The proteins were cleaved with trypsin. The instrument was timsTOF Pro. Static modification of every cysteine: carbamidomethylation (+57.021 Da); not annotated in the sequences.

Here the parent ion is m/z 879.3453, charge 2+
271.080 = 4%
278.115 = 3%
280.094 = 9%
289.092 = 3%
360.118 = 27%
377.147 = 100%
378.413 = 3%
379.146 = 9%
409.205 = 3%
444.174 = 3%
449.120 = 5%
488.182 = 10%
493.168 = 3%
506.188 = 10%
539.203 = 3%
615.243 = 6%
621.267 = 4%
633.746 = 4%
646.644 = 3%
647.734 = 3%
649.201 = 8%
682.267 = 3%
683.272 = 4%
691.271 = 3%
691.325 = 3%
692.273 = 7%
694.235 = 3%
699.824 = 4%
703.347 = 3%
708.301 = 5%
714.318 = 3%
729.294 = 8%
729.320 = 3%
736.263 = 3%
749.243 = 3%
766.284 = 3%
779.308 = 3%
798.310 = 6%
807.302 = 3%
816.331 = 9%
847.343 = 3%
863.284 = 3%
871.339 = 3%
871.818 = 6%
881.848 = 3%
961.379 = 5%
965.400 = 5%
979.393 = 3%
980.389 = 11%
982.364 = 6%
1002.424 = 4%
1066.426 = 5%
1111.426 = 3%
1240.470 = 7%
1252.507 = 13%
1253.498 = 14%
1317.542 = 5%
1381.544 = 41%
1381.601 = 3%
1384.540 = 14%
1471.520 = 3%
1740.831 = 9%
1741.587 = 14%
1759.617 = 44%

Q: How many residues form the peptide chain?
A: Peptide length = 14 residues.

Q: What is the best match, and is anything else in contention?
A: HM(+15.99)TQTNSYSWEPNM(+15.99) [almost certain, 99%]

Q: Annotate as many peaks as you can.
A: 280.094 y2, 360.118 y3-NH3, 377.147 y3, 488.182 y4-H2O, 506.188 y4, 615.243 b5, 682.267 b11-H2O²⁺, 691.271 b11²⁺, 692.273 y5, 729.294 b6, 779.308 y6, 798.310 b7-H2O, 816.331 b7, 847.343 parent-CH4SO²⁺, 961.379 b8-H2O, 965.400 y8-CH4SO, 979.393 b8, 1002.424 b9-CH4SO, 1066.426 b9, 1252.507 b10, 1317.542 b11-CH4SO, 1381.544 b11